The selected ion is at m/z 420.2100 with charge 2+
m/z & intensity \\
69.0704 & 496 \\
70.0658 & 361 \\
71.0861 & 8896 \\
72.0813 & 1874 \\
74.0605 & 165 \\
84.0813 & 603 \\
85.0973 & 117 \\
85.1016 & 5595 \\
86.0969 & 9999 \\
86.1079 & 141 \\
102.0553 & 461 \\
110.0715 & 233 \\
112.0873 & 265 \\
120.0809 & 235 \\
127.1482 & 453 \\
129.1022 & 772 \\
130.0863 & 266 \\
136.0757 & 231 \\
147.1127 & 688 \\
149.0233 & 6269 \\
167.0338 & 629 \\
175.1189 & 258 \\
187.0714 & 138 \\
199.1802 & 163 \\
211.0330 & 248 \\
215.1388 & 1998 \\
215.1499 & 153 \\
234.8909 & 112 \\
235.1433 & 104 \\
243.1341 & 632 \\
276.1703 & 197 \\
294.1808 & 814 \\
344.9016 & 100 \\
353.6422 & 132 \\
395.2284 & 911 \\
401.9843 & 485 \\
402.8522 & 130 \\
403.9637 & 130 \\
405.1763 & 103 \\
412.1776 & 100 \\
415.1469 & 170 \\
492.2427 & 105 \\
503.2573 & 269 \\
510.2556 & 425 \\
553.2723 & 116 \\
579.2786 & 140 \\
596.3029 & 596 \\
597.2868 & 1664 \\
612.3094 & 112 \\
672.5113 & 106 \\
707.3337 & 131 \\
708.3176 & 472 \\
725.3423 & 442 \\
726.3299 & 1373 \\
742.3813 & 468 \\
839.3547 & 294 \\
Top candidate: IESN[Deamidated]TFK
How sure: confident
Modified residues: deamidation on N4
Chemical formula: C37H58N8O14
Calculated mass: 838.4072 Da
Precursor mass error: -2.1 ppm
Explained intensity: 42%
Bond coverage: 6 of 6
Protein: histidine kinase (NVIE_001040, A0A060HFY7)
Residues: 429-435
Ion assignments:
mz,ion
86.10,imm(L/I)
215.14,a2
597.29,y5
726.33,y6
395.23,y3
294.18,y2
129.10,y1-H2O
147.11,y1
243.13,b2
84.08,imm(K-NH3)
708.32,y6-H2O
102.06,imm(E)
510.26,y4
130.09,y1-NH3
120.08,imm(F)
276.17,y2-H2O
74.06,imm(T)
579.28,y5-H2O
492.24,y4-H2O

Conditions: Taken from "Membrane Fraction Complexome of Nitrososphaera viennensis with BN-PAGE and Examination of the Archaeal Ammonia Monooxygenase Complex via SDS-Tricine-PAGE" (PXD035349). The sample comes from Nitrososphaera viennensis EN76. Recorded for this sample: strain: EN76; material: membrane fraction; medium: freshwater medium with ammonium chloride and pyruvate; setting: continuous bioreactor culture; extract: n-dodecyl-beta-D-maltoside solubilised membrane proteins, gel bands. The peptides come from proteins digested with trypsin. Which instrument? Q Exactive HF. These are deconvoluted peaks, so an ion of higher charge, the precursor included, can appear at its 1+ m/z.